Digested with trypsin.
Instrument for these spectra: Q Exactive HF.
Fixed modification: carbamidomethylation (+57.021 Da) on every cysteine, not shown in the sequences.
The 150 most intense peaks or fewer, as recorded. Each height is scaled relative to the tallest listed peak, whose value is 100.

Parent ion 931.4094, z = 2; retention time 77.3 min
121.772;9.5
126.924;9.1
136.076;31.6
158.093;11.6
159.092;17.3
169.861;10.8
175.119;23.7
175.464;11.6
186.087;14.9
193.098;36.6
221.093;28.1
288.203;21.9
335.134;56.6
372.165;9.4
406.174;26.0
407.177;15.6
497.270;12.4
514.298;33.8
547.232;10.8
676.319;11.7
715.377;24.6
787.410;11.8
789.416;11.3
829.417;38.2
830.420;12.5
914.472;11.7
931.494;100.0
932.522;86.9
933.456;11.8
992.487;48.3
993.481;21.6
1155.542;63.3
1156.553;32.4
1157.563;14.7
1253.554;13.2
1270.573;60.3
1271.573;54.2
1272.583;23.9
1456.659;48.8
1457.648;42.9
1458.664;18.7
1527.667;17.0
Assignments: 175.119 y(1) +R, 288.203 y(2) +L, 514.298 y(4) +PE, 715.377 y(6) +SN, 829.417 y(7) +N, 992.487 y(8) +Y, 1155.542 y(9) +Y, 1270.573 y(10) +D, 1456.659 y(11) +W, 1527.667 y(12) +A, 221.093 b(2) +GY, 335.134 b(3) +N, 406.174 b(4) +A, 158.093 y(1)-NH3, 497.270 y(4)-NH3, 1253.554 y(10)-NH3, 193.098 a(2), 186.087 int. NA, 372.165 int. NAW, 136.076 Imm-Y, 159.092 Imm-W, 407.177 b(4) 13C, 830.420 y(7) 13C, 1156.553 y(9) 13C, 1157.563 y(9) 13C2, 1271.573 y(10) 13C, 1272.583 y(10) 13C2
Best hit: GYNAWDYYNSNPELR
Chance of being right: 0.99
Alternatives: none
Molecular formula: C84H112N22O27
Calculated mass: 1860.8067 Da
Precursor error: -1.3 ppm
Bond coverage: 11 of 14
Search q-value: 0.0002
Measured neutral mass: 1860.804 Da